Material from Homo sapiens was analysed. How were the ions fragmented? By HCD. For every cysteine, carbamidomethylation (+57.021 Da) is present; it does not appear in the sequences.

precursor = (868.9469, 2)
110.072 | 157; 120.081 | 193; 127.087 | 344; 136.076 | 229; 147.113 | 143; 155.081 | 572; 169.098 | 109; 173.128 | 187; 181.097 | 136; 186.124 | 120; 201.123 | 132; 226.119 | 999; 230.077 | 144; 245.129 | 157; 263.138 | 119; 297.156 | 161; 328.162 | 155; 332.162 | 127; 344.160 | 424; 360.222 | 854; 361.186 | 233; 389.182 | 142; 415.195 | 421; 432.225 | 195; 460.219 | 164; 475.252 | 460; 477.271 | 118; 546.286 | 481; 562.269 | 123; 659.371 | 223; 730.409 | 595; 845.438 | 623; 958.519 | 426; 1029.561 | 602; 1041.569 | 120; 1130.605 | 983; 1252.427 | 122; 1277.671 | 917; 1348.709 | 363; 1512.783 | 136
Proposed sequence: GPAYAFTALDALADGGVK
P(correct): 99%
Monoisotopic mass: 1735.8781 Da | Precursor mass error: +0.7 ppm | Bonds covered: 14 of 17 | Protein match: Pyrroline-5-carboxylate reductase 1, mitochondrial (PYCR1, P32322) | Location: 177-194 | Organism: Homo sapiens | Residues whose order the peaks leave open: G1-P2, G15-V17
Identified fragments:
110.072 | 157 <?>; 120.081 | 193 <imm. F>; 127.087 | 344 <a2>; 136.076 | 229 <imm. Y>; 147.113 | 143 <y1>; 155.081 | 572 <b2>; 169.098 | 109 <internal PA>; 173.128 | 187 <?>; 181.097 | 136 <?>; 186.124 | 120 <?>; 201.123 | 132 <?>; 226.119 | 999 <b3>; 230.077 | 144 <internal DGG>; 245.129 | 157 <?>; 263.138 | 119 <?>; 297.156 | 161 <?>; 328.162 | 155 <?>; 332.162 | 127 <internal PAY>; 344.160 | 424 <?>; 360.222 | 854 <y4>; 361.186 | 233 <a4>; 389.182 | 142 <b4>; 415.195 | 421 <?>; 432.225 | 195 <a5>; 460.219 | 164 <b5>; 475.252 | 460 <y5>; 477.271 | 118 <?>; 546.286 | 481 <y6>; 562.269 | 123 <?>; 659.371 | 223 <y7>; 730.409 | 595 <y8>; 845.438 | 623 <y9>; 958.519 | 426 <y10>; 1029.561 | 602 <y11>; 1041.569 | 120 <?>; 1130.605 | 983 <y12>; 1252.427 | 122 <?>; 1277.671 | 917 <y13>; 1348.709 | 363 <y14>; 1512.783 | 136 <?>